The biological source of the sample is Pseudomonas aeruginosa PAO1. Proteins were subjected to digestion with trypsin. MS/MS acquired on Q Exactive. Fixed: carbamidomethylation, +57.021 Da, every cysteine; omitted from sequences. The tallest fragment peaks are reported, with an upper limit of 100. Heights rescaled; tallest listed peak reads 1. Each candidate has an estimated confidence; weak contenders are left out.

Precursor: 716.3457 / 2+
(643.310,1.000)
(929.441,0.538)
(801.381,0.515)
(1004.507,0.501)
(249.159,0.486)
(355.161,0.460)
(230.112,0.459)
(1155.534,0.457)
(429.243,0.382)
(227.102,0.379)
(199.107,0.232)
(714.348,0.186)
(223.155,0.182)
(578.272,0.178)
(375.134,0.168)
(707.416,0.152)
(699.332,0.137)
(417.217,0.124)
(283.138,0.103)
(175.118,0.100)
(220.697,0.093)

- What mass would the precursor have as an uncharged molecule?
  1430.677 Da, found by subtracting 1.00728 from the m/z and multiplying the difference by 2.

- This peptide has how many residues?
  Residues: 12.

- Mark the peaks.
  m/z 175.12: y1 +R
m/z 417.22: y3 +QN
m/z 643.31: y5 +PE
m/z 714.35: y6 +A
m/z 801.38: y7 +S
m/z 929.44: y8 +Q
m/z 1155.53: y10 +PE
m/z 578.27: y10²⁺
m/z 249.16: a2
m/z 199.11: internal-PE-CO
m/z 227.10: internal-PE
m/z 355.16: internal-PEQ

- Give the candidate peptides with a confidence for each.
  - YLPEQSAPEQNR: 0.99

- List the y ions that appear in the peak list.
  y1, y3, y5, y6, y7, y8 and y10.

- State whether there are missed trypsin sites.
  None were missed.

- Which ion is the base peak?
  That's y5 at m/z 643.310, in other words the last 5 residues (PEQNR), charge 1+.

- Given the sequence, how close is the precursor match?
  With a calculated m/z of 716.3468, the error comes to -1.5 ppm.